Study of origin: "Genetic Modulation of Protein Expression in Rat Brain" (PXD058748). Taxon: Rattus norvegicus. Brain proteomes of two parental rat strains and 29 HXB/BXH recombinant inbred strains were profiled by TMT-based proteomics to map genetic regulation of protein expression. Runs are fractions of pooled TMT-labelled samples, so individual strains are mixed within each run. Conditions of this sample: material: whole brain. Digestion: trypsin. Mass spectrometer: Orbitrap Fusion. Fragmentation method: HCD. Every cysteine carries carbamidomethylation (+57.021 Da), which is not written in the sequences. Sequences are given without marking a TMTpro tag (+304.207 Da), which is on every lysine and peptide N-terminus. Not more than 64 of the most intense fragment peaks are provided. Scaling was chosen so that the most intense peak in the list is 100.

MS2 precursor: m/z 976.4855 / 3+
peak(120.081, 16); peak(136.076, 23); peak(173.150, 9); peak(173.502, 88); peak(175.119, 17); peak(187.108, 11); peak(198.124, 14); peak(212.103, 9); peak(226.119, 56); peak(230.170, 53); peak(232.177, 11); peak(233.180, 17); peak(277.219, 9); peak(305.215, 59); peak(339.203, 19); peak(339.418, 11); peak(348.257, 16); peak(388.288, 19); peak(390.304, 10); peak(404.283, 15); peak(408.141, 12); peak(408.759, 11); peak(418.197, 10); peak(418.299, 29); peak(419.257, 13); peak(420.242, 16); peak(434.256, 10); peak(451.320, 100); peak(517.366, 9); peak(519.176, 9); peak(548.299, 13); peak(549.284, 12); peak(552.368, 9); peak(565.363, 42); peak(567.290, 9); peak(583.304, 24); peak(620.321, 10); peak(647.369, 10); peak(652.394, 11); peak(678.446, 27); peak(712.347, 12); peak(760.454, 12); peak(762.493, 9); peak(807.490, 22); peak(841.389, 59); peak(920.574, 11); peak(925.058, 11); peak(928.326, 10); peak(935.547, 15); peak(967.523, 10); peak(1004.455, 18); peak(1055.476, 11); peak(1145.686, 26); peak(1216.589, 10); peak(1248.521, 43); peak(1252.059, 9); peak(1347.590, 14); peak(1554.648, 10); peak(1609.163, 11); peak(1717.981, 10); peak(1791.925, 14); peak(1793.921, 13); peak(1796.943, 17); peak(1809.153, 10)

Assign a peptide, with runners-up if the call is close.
{"YDEEYEDVSGSGFPQIEINK": "near certain, 98%"}

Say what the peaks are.
120.081	F immonium
136.076	Y immonium
305.215	intact tag
339.203	internal PQI
408.141	internal YED
451.320	y1
565.363	y2
583.304	b2
678.446	y3
712.347	b3
807.490	y4
841.389	b4
920.574	y5
1004.455	b5
1145.686	y7
1248.521	b7
1347.590	b8

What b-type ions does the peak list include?
b2, b3, b4, b5, b7 and b8.

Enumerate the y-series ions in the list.
y1, y2, y3, y4, y5 and y7.

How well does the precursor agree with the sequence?
With a calculated m/z of 976.4863, the error comes to -0.8 ppm.